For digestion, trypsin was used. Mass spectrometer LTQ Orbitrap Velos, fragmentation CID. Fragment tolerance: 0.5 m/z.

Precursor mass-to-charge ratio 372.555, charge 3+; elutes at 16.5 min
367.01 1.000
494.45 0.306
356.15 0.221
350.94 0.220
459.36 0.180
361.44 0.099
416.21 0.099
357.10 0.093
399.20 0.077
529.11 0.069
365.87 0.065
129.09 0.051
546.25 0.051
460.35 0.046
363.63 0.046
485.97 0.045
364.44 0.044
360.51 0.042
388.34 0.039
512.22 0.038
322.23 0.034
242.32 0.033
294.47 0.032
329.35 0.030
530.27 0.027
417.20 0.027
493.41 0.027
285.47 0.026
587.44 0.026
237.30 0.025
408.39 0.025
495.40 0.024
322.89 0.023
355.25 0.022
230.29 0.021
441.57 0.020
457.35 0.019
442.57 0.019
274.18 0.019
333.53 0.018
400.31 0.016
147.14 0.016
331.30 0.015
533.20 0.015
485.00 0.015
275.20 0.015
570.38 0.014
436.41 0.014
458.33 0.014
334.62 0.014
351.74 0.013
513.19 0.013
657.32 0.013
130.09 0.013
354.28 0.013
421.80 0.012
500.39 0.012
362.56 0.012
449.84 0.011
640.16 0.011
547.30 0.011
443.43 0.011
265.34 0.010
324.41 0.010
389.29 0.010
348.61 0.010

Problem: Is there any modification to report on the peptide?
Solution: No modifications to list.

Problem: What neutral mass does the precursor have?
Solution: The m/z less the proton mass (1.00728), all multiplied by 3, is 1114.643 Da.

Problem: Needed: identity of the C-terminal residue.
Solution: The residue is lysine (K).

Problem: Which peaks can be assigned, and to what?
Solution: 388.34 is y3 +IQK, 459.36 is y4 +A, 587.44 is y5 +K, 294.47 is y5^2+, 322.89 is y6^2+ +G, 494.45 is y9^2+ +EIT, 329.35 is b7^2+, 356.15 is b8-18^2+ or b8-17^2+, 367.01 is precursor-18^3+, 389.29 is y3 M+1, 460.35 is y4 M+1

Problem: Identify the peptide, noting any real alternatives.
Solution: GAEITGKAIQK 99%

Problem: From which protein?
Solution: Spartin (SPART, Q8N0X7), residues 441 to 451.

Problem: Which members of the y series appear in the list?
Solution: y3, y4, y5, y6 and y9.